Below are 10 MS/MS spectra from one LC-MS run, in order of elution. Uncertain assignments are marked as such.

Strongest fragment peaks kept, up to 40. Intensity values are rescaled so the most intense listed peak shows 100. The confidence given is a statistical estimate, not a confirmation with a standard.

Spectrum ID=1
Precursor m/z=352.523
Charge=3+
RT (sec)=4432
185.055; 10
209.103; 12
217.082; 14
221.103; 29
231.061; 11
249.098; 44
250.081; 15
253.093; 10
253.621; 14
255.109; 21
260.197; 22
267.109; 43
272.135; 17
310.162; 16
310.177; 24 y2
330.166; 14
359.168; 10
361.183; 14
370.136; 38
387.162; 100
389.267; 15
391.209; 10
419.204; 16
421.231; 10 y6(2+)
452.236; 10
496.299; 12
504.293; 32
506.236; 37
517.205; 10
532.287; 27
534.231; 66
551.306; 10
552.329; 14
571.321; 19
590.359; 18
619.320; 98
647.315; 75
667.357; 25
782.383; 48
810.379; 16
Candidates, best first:
* VDDRFLYK 0.90
PTMs: none
Theoretical neutral mass: 1054.5447 Da
Share of listed intensity explained: 3%
Bond coverage: 2 of 7
Measured neutral mass: 1054.547 Da
Order taken from the database: V1-D2, D3-L6, Y7-K8

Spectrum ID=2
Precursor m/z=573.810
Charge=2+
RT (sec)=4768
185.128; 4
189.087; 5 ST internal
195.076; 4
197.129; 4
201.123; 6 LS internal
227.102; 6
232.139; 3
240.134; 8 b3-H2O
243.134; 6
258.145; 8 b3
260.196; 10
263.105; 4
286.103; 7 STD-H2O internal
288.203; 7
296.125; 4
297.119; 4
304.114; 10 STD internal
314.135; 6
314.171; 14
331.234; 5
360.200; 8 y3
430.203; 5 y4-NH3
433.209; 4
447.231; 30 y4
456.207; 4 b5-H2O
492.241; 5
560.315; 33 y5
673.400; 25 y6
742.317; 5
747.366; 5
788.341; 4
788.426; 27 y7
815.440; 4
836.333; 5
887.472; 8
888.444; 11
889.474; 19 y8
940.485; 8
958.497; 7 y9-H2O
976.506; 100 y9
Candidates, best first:
* AVSTDLLSGQR 0.99
PTMs: none
Theoretical neutral mass: 1145.6041 Da
Share of listed intensity explained: 69%
Bond coverage: 7 of 10
Measured neutral mass: 1145.605 Da
Order taken from the database: A1-V2, G9-R11

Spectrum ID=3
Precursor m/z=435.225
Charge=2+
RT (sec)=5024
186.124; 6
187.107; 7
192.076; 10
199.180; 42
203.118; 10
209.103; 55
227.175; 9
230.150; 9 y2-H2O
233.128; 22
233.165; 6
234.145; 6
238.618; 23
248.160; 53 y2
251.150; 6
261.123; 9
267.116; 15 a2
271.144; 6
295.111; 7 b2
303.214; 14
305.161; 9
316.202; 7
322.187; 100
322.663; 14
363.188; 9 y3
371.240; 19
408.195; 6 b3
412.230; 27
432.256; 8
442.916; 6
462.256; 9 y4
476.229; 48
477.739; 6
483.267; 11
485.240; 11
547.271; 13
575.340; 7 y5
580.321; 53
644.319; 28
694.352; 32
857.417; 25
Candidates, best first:
* M[Oxidation]FLVDTK 0.99
PTMs: oxidation on M1
Theoretical neutral mass: 868.4364 Da
Share of listed intensity explained: 15%
Bond coverage: 4 of 6
Measured neutral mass: 868.435 Da
Order taken from the database: M1-F2, T6-K7

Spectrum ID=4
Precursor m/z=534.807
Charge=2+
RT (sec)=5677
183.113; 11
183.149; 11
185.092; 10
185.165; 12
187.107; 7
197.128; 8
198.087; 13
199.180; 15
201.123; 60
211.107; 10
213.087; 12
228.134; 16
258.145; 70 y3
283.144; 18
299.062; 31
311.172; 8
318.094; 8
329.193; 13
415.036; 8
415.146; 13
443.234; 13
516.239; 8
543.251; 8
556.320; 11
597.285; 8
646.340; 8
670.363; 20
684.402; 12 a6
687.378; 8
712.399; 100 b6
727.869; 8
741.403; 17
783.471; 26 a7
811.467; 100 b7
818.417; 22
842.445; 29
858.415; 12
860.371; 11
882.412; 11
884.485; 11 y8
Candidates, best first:
* AIERIEVPAA 0.90
PTMs: none
Theoretical neutral mass: 1067.5975 Da
Share of listed intensity explained: 40%
Bond coverage: 3 of 9
Measured neutral mass: 1067.599 Da
Order taken from the database: A1-I2, E3-E6, P8-A10

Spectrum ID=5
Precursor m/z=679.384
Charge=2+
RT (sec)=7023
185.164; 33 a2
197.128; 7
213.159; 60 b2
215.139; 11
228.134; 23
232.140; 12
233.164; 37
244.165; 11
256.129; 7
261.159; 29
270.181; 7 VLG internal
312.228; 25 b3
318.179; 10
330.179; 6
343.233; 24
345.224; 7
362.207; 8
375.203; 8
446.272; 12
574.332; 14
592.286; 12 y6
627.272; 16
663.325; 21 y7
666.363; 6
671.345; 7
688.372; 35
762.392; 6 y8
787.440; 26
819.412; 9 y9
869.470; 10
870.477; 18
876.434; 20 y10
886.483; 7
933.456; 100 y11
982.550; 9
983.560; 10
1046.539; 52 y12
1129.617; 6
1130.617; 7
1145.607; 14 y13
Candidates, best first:
* VLVLGGGVAGMSAAR 0.99
PTMs: none
Theoretical neutral mass: 1356.7548 Da
Share of listed intensity explained: 48%
Bond coverage: 8 of 14
Measured neutral mass: 1356.753 Da
Order taken from the database: V1-L2, G10-R15
Likely interfering peptide: LNFIESNPVPVK (2+, m/z 678.88): b2 (228.134), y3 (343.233), b3 (375.203), y8 (869.470), y9 (982.550), y10 (1129.617)

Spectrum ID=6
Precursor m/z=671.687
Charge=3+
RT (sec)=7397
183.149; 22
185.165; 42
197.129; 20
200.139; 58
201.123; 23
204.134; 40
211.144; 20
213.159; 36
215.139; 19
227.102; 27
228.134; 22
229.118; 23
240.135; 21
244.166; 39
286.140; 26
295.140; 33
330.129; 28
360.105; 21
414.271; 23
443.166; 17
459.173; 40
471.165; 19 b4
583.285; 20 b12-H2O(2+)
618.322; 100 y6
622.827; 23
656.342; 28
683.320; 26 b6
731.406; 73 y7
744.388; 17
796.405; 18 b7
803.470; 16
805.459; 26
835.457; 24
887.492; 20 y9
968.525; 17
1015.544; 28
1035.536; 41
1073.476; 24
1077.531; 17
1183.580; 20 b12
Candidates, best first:
* M[Oxidation]EGHIVITGATGVIGSEVAR 0.90
PTMs: oxidation on M1
Theoretical neutral mass: 2012.0361 Da
Share of listed intensity explained: 26%
Bond coverage: 7 of 19
Measured neutral mass: 2012.039 Da
Order taken from the database: M1-H4, I5-V6, T8-T11, G15-R20

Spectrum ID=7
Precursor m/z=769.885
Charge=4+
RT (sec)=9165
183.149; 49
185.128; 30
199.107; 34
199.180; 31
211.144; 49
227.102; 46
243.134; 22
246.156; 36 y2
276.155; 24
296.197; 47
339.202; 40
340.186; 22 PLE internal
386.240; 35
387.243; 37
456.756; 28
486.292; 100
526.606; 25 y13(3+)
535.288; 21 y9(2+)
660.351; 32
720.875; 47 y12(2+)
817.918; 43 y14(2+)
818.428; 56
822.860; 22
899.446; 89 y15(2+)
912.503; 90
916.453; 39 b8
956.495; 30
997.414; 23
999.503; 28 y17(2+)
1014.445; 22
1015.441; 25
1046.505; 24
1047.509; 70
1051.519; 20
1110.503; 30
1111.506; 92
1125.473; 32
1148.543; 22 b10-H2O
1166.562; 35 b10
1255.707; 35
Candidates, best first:
* DTLRLEMGYSLYGHEIERDVNPLEAR 0.90
PTMs: none
Theoretical neutral mass: 3075.5084 Da
Share of listed intensity explained: 26%
Bond coverage: 9 of 25
Measured neutral mass: 3075.511 Da
Order taken from the database: D1-G8, E15-E17, R18-E24, A25-R26

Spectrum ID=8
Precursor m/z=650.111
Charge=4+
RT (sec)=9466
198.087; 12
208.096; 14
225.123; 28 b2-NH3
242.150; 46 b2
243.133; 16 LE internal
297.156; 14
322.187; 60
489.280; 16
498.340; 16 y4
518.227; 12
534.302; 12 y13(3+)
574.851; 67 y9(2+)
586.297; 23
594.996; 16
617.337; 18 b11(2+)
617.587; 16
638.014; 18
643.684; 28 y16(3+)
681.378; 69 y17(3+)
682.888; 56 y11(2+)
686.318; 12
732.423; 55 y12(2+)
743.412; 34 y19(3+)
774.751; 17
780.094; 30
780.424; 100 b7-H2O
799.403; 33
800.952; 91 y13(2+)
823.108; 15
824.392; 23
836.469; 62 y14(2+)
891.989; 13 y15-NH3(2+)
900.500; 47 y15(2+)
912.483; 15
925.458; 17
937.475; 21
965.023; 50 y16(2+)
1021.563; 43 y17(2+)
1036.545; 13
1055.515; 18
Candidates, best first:
* LQQSVLEQAHVTDAFYIRPLIR 0.99
PTMs: none
Theoretical neutral mass: 2596.4126 Da
Share of listed intensity explained: 67%
Bond coverage: 11 of 21
Measured neutral mass: 2596.415 Da
Order taken from the database: L1-Q2, S4-V5, T12-D13, A14-R18, P19-R22

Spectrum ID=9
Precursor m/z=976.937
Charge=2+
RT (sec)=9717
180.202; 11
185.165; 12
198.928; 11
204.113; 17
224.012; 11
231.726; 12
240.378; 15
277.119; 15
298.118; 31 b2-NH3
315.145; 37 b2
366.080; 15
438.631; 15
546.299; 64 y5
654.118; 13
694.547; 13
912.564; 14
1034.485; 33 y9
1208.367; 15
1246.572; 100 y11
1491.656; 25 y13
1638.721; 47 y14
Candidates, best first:
* WQFNMPDEMLDAVSNR 0.90
PTMs: none
Theoretical neutral mass: 1951.8557 Da
Share of listed intensity explained: 64%
Bond coverage: 5 of 15
Measured neutral mass: 1951.859 Da
Order taken from the database: W1-Q2, N4-M5, P6-D7, E8-D11, A12-R16

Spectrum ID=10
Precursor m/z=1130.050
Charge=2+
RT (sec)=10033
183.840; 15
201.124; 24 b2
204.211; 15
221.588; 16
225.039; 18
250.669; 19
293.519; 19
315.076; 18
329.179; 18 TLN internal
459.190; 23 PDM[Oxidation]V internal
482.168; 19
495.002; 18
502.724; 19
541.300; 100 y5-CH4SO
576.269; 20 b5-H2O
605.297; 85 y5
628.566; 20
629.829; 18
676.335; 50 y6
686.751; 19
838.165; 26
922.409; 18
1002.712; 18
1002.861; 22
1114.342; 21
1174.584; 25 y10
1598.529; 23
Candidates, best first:
* SIYTETLNYIQWAAPDM[Oxidation]VK 0.60
Measured neutral mass: 2258.085 Da

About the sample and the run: Biological source: Chlorobaculum tepidum TLS. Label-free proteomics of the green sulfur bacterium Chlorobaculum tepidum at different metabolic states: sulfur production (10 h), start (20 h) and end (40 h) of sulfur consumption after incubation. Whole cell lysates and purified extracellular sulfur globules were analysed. The sample: material: whole cell lysate; time: 40 hours post incubation. The sample was digested using trypsin. Acquired with HCD fragmentation.